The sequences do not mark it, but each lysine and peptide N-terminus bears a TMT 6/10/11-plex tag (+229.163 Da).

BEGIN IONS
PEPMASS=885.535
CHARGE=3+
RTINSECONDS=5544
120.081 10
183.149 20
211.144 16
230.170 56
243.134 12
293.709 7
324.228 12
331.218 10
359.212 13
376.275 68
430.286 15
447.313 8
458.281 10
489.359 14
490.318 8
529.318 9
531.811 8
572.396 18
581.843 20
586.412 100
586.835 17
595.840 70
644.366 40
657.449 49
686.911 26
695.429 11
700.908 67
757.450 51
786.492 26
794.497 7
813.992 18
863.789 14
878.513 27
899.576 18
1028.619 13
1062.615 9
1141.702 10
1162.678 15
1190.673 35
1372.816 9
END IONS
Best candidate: SREIFLSQPILLELEAPLK [high, 99%]
Molecular formula: C118[13C]8H210N26[15N]2O33; Cleavages seen: 12 of 18; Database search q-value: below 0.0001; Precursor neutral mass: 2653.583 Da
What each peak is: Imm-F 120.08; int(PI-CO) 183.15; int(PI) 211.14; cleaved tag 230.17; int(EI) 243.13; y3 2+ 293.71; int(PIL) 324.23; y1 376.28; y2 489.36; b7 2+ 531.81; y3 586.41; b8-H2O 2+ 586.84; b8 2+ 595.84; b9 2+ 644.37; y4 657.45; b10 2+ 700.91; b11 2+ 757.45; y5 786.49; b12 2+ 813.99; b13 2+ 878.51; y6 899.58; y7 1028.62; b7 1062.62; y8 1141.70; a8 1162.68; b8 1190.67

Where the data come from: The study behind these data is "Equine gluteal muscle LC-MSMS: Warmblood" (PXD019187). Derived from Equus caballus. The digest was prepared with trypsin. The spectra were recorded on Q Exactive HF.